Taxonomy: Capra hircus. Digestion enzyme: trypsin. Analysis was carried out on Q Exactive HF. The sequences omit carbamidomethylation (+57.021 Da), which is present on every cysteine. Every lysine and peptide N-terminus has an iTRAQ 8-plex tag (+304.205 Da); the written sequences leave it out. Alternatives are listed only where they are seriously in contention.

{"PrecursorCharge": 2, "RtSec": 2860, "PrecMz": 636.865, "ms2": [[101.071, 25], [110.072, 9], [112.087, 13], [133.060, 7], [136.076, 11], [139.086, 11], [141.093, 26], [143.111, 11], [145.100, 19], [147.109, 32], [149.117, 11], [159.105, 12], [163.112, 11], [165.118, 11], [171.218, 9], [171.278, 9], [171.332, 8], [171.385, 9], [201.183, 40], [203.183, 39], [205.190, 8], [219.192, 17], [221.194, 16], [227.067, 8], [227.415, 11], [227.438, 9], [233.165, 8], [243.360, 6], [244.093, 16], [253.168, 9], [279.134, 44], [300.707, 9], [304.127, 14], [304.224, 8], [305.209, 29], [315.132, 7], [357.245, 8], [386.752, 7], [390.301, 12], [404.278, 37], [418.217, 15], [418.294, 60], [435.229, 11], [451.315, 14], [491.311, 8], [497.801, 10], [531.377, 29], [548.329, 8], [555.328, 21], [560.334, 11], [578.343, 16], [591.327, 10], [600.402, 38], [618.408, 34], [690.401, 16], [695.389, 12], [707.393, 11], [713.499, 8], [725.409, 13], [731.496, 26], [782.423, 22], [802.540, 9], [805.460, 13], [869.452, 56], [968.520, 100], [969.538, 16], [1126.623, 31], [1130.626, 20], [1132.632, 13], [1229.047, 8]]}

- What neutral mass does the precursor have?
  1271.715 Da, where the mass equals 2 times (m/z − 1.00728).

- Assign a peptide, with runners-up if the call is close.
  * VSSFLRPY | near certain, 99%

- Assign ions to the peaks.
    279.13 y2 +PY
  435.23 y3 +R
  548.33 y4 +L
  695.39 y5 +F
  782.42 y6 +S
  869.45 y7 +S
  404.28 b1 +V
  491.31 b2 +S
  578.34 b3 +S
  725.41 b4 +F
  497.80 b6 2+ +LR
  418.22 y3-NH3
  560.33 b3-H2O
  707.39 b4-H2O
  112.09 R-NH3 immonium
  136.08 Y immonium
  305.21 tag ion

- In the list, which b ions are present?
  b1, b2, b3, b4 and b6.